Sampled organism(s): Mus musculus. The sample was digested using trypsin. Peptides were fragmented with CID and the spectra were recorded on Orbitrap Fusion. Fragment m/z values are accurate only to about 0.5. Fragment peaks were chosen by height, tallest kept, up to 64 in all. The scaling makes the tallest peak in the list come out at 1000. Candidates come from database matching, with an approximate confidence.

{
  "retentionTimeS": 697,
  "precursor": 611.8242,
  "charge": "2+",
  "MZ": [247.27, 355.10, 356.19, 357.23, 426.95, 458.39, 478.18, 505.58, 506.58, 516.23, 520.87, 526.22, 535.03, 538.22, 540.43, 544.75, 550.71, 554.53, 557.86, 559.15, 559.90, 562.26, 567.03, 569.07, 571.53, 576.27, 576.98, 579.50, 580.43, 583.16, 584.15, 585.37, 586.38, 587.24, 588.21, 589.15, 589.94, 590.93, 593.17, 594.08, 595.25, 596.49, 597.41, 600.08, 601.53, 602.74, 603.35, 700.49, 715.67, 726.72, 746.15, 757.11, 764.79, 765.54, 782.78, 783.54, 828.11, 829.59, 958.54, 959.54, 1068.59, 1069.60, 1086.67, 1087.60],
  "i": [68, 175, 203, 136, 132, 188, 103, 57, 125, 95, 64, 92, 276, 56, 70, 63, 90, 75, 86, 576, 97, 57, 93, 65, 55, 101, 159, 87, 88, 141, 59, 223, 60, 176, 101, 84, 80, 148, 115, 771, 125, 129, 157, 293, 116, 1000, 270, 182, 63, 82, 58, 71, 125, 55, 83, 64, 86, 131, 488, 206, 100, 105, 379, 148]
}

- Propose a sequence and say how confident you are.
  K[Label:13C(6)15N(2)]QEELETATR[Label:13C(6)15N(4)] (99%)

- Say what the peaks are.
  247.27 = b2-H2O | 458.39 = y4 | 587.24 = y5 | 602.74 = parent-H2O(2+) | 700.49 = y6 | 765.54 = b6 | 829.59 = y7 | 958.54 = y8 | 959.54 = y8 iso1 | 1068.59 = y9-H2O | 1069.60 = y9-NH3 | 1086.67 = y9 | 1087.60 = y9 iso1